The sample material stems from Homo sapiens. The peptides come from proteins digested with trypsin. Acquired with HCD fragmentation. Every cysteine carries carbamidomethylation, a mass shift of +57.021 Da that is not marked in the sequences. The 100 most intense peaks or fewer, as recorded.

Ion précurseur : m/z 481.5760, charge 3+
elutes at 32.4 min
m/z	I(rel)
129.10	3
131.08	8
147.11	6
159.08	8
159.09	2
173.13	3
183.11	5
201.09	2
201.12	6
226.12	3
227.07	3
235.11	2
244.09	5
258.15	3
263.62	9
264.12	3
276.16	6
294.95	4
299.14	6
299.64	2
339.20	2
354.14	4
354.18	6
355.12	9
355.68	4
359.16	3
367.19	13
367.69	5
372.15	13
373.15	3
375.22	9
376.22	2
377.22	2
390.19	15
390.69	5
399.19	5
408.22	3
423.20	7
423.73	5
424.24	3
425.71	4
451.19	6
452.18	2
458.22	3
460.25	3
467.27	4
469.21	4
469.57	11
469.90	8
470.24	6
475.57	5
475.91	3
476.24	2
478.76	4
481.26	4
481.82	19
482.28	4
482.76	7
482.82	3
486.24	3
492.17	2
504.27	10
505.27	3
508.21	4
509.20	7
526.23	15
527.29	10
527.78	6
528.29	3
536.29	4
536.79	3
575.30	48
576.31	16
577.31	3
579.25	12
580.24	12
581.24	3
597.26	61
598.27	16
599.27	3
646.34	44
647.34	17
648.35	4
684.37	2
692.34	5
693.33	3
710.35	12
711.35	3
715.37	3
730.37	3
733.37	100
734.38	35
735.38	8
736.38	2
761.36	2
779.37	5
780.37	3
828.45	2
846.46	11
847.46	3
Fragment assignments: 147.11 (y1 +K) | 276.16 (y2 +E) | 375.22 (y3 +V) | 504.27 (y4 +E) | 575.30 (y5 +A) | 646.34 (y6 +A) | 733.37 (y7 +S) | 367.19 (y7²⁺) | 846.46 (y8 +L) | 423.73 (y8²⁺) | 536.29 (y11²⁺ +PGA) | 244.09 (b2 +QD) | 372.15 (b3 +Q) | 469.21 (b4 +P) | 526.23 (b5 +G) | 597.26 (b6 +A) | 710.35 (b7 +L) | 129.10 (y1-H2O) | 258.15 (y2-H2O) | 715.37 (y7-H2O) | 828.45 (y8-H2O) | 478.76 (y10-H2O²⁺) | 227.07 (b2-NH3) | 354.14 (b3-H2O) | 355.12 (b3-NH3) | 451.19 (b4-H2O) | 452.18 (b4-NH3) | 508.21 (b5-H2O) | 509.20 (b5-NH3) | 579.25 (b6-H2O) | 692.34 (b7-H2O) | 779.37 (b8-H2O) | 475.57 (precursor-H2O³⁺) | 131.08 (internal SA-CO) | 159.08 (internal SA) | 173.13 (internal LS-CO) | 183.11 (internal LS-H2O) | 201.09 (internal AE) | 201.12 (internal LS) | 226.12 (internal QP) | 339.20 (internal PGAL) | 354.18 (internal QPGA) | 359.16 (internal SAAE) | 367.69 (y7²⁺ 13C) | 373.15 (b3 13C) | 376.22 (y3 13C) | 424.24 (y8²⁺ 13C) | 475.91 (precursor-H2O³⁺ 13C) | 476.24 (precursor-H2O³⁺ 13C2) | 505.27 (y4 13C) | 536.79 (y11²⁺ 13C) | 576.31 (y5 13C) | 577.31 (y5 13C2) | 598.27 (b6 13C) | 599.27 (b6 13C2) | 647.34 (y6 13C) | 648.35 (y6 13C2) | 711.35 (b7 13C) | 734.38 (y7 13C) | 735.38 (y7 13C2) | 736.38 (y7 13C3) | 780.37 (b8-H2O 13C) | 847.46 (y8 13C)
Best match: QDQPGALSAAEVEK [99%]
Share of listed intensity explained: 76%
Backbone bonds with an ion: 12 of 13
From protein: ADP-ribosylation factor-like protein 4D (ARL4D, P49703)
Location: 137-150
Precursor neutral mass: 1441.706 Da